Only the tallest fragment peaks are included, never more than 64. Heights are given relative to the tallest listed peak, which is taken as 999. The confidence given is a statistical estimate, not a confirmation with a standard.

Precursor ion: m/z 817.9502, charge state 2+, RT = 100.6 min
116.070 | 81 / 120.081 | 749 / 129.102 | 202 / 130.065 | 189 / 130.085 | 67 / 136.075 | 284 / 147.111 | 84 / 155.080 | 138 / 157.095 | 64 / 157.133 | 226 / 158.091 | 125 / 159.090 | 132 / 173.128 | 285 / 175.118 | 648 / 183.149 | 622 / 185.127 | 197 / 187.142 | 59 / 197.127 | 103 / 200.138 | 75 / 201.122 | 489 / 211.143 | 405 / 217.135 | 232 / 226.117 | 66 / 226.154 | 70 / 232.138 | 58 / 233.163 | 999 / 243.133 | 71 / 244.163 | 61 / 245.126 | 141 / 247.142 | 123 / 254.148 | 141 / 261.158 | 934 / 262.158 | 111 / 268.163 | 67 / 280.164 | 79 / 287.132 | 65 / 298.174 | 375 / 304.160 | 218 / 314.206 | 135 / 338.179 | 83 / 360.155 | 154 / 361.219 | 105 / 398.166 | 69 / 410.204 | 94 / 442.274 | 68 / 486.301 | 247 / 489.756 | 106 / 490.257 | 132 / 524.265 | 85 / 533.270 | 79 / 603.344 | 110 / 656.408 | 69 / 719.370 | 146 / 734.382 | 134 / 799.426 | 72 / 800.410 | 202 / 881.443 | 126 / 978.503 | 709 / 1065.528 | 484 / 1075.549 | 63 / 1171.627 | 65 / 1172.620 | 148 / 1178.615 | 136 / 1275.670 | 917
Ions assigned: 175.118 [y1 +R] | 361.219 [y3 +SV] | 490.257 [y4 +E] | 603.344 [y5 +I] | 734.382 [y6 +M] | 881.443 [y7 +F] | 978.503 [y8 +P] | 489.756 [y8++] | 1065.528 [y9 +S] | 533.270 [y9++] | 1178.615 [y10 +L] | 1275.670 [y11 +P] | 261.158 [b2 +LF] | 158.091 [y1-NH3] | 524.265 [y9-H2O++] | 233.163 [a2] | 173.128 [int(LS-CO)] | 183.149 [int(PL-CO)] | 197.127 [int(VP)] | 201.122 [int(LS)] | 211.143 [int(PL)] | 243.133 [int(IE)] | 245.126 [int(PF)] | 247.142 [int(FV)] | 280.164 [int(PLS-H2O)] | 298.174 [int(PLS)] | 120.081 [imm F]
ID: LFVPLSPFMIESVR
How sure: secure, 99%
Formula: C78H123N17O19S; Theoretical neutral mass: 1633.8902 Da; Cleavages seen: 11 of 13; Protein's organism: Nitrospira moscoviensis; Measured neutral mass: 1633.886 Da; Residues the ladder does not order: L1-F2, S12-V13

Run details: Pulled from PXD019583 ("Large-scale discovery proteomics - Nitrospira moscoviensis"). Sampled organism(s): Nitrospira moscoviensis. Sample conditions: run type: fraction series; strain: M-1; genome: NZ_CP011801.1; material: cells; medium: NOB mineral salts medium with nitrite; setting: membrane bioreactor, steady state; extract: soluble protein fraction, high pH reversed-phase fractionated; fraction: high pH fraction 8. The peptides come from proteins digested with trypsin. Spectrometer: Q Exactive.